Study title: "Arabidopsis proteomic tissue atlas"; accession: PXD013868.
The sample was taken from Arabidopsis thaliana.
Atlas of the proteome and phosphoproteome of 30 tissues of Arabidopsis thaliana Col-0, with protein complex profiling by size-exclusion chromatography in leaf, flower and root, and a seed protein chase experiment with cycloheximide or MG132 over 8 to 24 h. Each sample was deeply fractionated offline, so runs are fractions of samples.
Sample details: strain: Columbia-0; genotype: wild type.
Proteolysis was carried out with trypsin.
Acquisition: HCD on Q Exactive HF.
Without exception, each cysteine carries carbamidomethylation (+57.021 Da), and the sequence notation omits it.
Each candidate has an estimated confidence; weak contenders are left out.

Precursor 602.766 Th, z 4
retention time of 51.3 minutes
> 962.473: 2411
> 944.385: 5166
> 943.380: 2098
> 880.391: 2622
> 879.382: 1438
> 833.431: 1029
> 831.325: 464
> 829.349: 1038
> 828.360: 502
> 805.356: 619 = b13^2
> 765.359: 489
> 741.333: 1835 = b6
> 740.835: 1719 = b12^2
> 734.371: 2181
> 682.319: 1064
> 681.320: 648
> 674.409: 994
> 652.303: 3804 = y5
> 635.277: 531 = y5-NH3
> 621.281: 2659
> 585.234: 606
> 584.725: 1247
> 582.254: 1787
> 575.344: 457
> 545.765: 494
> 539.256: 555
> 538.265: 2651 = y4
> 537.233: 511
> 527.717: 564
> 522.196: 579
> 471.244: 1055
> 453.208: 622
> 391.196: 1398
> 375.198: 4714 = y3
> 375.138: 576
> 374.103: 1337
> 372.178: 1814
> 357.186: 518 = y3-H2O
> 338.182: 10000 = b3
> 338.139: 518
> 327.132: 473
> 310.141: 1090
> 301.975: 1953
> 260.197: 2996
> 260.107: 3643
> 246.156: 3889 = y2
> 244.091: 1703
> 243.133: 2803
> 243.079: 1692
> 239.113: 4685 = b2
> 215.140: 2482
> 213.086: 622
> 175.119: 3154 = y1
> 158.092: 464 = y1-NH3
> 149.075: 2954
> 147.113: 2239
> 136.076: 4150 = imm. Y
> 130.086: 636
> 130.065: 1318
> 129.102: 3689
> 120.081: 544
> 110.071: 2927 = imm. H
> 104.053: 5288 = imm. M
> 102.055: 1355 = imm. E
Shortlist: {"THVQQM[Oxidation]ISHTWDEM[Oxidation]NYEAR": 0.99}
Mods: oxidation on M6 and oxidation on M14; Elemental formula: C101H150N30O35S2; Share of listed intensity explained: 43%; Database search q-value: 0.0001; Observed mass: 2407.035 Da
Further peaks fit a co-eluting peptide: LEEVLSTEER (2+, m/z 602.81): b2 243.13, b3 372.18, b4 471.24, y5 621.28, y6 734.37, y7 833.43, y8 962.47